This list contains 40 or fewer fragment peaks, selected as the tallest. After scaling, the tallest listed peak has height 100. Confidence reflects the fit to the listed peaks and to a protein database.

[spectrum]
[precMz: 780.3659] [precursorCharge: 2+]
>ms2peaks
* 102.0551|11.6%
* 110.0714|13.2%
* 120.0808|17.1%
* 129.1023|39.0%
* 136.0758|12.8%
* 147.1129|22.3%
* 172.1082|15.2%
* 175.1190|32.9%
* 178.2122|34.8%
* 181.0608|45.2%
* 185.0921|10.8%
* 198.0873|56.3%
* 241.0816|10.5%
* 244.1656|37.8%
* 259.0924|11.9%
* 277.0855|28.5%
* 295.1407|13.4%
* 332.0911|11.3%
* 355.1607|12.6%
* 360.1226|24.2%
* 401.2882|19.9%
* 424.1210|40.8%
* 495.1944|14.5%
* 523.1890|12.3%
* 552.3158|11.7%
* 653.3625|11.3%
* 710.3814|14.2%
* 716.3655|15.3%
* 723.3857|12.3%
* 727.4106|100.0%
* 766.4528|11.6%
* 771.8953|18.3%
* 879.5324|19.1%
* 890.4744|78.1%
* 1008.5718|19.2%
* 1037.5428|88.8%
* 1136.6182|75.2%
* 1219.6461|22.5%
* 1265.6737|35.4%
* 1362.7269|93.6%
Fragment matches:
727.4106 y_6+
1037.5428 y_8+
890.4744 y_7+
1136.6182 y_9+
424.1210 b_3+
175.1190 y_1+
277.0855 b_2+
360.1226 b_3-CH4SO+
1219.6461 y_10-CH4SO+
401.2882 y_3+
120.0808 immonium F
495.1944 a_4+
710.3814 y_6-NH3+
136.0758 immonium Y
523.1890 b_4+
102.0551 immonium E
Proposed sequence: M[Oxidation]EM[Oxidation]VFYPNDLLR
Reliability: confident
Mods: oxidation on M1 and oxidation on M3; Calculated monoisotopic mass: 1558.7160 Da; Intensity explained: 50%; Precursor neutral mass: 1558.717 Da

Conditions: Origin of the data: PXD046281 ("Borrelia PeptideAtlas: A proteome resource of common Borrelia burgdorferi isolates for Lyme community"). Species sampled: Borreliella burgdorferi. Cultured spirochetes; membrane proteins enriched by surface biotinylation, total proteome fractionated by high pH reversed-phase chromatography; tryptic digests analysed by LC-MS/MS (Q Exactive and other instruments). Sample details: run type: fraction series; strain: B31-5A4; extract: total proteome, high pH reversed-phase fractionation; fraction: fraction 3.